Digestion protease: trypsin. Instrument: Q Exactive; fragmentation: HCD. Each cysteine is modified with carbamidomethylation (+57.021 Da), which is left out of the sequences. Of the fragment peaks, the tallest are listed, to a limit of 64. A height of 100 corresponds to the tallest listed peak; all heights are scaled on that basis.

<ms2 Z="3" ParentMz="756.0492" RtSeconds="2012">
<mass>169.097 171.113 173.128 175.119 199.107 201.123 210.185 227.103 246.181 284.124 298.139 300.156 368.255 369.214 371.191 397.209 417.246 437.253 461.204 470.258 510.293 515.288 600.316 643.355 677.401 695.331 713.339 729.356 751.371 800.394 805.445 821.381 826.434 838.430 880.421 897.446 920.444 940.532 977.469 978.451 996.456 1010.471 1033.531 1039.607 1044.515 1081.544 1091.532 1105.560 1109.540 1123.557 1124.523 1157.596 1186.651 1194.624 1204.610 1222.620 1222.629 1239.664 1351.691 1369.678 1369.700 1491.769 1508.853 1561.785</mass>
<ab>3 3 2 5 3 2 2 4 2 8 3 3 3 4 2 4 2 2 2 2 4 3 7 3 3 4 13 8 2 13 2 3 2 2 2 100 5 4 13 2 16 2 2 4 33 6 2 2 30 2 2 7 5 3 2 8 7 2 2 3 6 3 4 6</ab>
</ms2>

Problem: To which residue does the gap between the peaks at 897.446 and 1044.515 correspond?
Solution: The gap comes to 147.069. The residue that fits is phenylalanine (F), residue mass 147.068.

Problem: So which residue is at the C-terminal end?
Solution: It is arginine (R).

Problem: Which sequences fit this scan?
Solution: KHSCTVPEGLLFPAEYYVR
Probability correct: 0.99

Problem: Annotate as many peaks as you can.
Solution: {"169.097": "int PA", "171.113": "int GL", "173.128": "int TV-28", "175.119": "y1", "199.107": "int PE-28", "201.123": "int TV", "227.103": "int PE", "284.124": "int PEG", "298.139": "int PAE", "300.156": "int EGL", "397.209": "int PEGL", "437.253": "y3", "461.204": "int PAEY", "510.293": "int PEGLL", "600.316": "y4", "695.331": "b6-18", "713.339": "b6", "729.356": "y5", "800.394": "y6", "880.421": "y7-17", "897.446": "y7", "978.451": "b9-18", "996.456": "b9", "1044.515": "y8", "1081.544": "a10", "1091.532": "b10-18", "1109.540": "b10", "1157.596": "y9", "1194.624": "a11", "1204.610": "b11-18", "1222.629": "b11", "1351.691": "b12-18", "1369.700": "b12"}

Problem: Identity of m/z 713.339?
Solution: For m/z 713.339, the assignment is b6: the first 6 residues (KHSCTV), charge 1+.